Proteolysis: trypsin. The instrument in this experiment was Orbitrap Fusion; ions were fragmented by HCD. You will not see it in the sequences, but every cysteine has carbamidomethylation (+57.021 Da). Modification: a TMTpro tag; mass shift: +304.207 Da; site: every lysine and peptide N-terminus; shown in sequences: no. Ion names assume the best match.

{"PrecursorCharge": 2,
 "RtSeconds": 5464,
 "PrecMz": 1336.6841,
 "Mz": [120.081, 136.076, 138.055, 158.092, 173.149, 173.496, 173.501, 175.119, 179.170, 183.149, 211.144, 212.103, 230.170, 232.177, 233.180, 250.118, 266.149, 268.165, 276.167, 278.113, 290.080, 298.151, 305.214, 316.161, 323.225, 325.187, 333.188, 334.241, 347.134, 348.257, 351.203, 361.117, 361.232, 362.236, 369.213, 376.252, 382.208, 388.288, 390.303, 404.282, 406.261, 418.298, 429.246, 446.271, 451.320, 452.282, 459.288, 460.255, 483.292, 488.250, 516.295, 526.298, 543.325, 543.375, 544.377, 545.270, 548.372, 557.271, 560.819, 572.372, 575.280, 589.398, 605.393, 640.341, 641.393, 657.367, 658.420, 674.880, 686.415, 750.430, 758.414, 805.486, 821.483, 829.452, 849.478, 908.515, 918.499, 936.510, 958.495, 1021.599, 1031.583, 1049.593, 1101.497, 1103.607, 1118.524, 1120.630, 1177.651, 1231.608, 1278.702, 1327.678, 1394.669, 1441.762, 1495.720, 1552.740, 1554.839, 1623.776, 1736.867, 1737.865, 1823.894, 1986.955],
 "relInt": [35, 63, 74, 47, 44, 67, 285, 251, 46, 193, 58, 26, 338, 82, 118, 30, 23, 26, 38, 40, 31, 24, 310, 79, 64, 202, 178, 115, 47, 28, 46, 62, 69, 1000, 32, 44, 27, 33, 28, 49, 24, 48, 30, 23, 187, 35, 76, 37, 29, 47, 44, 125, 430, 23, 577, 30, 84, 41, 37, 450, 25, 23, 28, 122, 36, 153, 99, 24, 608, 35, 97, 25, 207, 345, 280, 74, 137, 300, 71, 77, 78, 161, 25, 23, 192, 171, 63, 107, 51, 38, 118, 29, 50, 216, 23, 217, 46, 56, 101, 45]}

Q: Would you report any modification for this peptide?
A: No reportable modification.

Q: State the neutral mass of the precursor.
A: Subtract 1.00728 from the m/z and multiply the result by 2: 2671.354 Da.

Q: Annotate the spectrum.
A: 175.119 y1; 276.167 y2; 333.188 y3; 446.271 y4; 543.325 y5; 657.367 y6; 758.414 y7; 829.452 y8; 958.495 y9; 1118.524 y10; 1231.608 y11; 1394.669 y12; 1495.720 y13; 1552.740 y14; 1623.776 y15; 1736.867 y16; 1823.894 y17; 1986.955 y18; 362.236 b1; 459.288 b2; 572.372 b3; 686.415 b4; 849.478 b5; 936.510 b6; 1049.593 b7; 1120.630 b8; 1177.651 b9; 1278.702 b10; 1441.762 b11; 1554.839 b12; 158.092 y1-NH3; 316.161 y3-NH3; 429.246 y4-NH3; 526.298 y5-NH3; 640.341 y6-NH3; 1101.497 y10-NH3; 918.499 b6-H2O; 1031.583 b7-H2O; 1103.607 b8-NH3; 334.241 a1; 544.377 a3; 658.420 a4; 821.483 a5; 908.515 a6; 1021.599 a7; 1327.678 p-H2O++; 183.149 internal PI-CO; 211.144 internal PI; 212.103 internal NP; 250.118 internal NY-CO; 268.165 internal PIG; 278.113 internal NY; 290.080 internal CE; 325.187 internal PIN; 361.117 internal CEA; 369.213 internal PIGT; 382.208 internal NPIG; 488.250 internal PINY; 575.280 internal PINYS; 136.076 immonium Y; 305.214 whole tag; 1737.865 y16 isotope

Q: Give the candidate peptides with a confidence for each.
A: GPINYSLAGTYICEATNPIGTR (prob. 0.99)

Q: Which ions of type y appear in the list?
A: y1, y2, y3, y4, y5, y6, y7, y8, y9, y10, y11, y12, y13, y14, y15, y16, y17 and y18.

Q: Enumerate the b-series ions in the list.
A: b1, b2, b3, b4, b5, b6, b7, b8, b9, b10, b11 and b12.

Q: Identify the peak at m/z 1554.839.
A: That's b12 at m/z 1554.839, in other words the first 12 residues (GPINYSLAGTYI), charge 1+.

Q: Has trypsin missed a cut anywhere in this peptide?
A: Zero.